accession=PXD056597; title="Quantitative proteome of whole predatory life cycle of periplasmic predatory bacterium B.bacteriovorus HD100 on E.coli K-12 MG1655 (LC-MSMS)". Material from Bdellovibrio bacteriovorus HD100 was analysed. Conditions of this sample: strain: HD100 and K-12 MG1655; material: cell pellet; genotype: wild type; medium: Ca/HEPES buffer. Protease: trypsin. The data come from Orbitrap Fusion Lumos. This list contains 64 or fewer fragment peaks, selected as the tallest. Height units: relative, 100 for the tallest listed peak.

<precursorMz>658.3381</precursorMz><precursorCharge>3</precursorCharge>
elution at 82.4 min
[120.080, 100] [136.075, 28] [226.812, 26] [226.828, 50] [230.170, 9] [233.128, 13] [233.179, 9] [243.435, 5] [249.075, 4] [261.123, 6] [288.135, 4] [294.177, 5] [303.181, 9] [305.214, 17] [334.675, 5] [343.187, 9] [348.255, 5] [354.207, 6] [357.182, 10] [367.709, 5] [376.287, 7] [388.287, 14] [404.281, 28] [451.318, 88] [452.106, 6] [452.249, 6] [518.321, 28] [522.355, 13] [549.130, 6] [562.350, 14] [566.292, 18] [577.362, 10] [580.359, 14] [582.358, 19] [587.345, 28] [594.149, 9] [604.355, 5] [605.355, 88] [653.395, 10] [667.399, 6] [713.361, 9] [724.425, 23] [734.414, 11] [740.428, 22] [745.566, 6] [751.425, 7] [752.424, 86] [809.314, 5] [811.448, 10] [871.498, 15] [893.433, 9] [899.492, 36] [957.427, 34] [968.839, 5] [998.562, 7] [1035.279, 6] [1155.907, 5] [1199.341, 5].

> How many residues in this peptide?
The peptide has 11 residues.

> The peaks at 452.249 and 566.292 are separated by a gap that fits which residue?
It works out to 114.043, which fits asparagine (N) (residue mass 114.043).

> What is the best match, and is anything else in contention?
{"[+304.2071]-M[+15.9949]NFEDYLSAMK[+304.2071]": 0.99}

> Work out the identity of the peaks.
120.080,Imm-F
136.075,Imm-Y
305.214,whole tag
451.318,y1
452.249,b1
566.292,b2
582.358,y2
653.395,y3
713.361,b3
740.428,y4
893.433,b5-CH4SO
957.427,b5
998.562,y6-H2O

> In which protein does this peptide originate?
Putative xanthine dehydrogenase accessory factor (XdhC, Q6MJY1), residues 1 to 11.

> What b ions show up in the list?
b1, b2, b3 and b5.

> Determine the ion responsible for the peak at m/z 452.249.
At m/z 452.249 the ion is b1, which denotes the first residue (M), charge 1+.

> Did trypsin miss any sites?
No missed cleavages.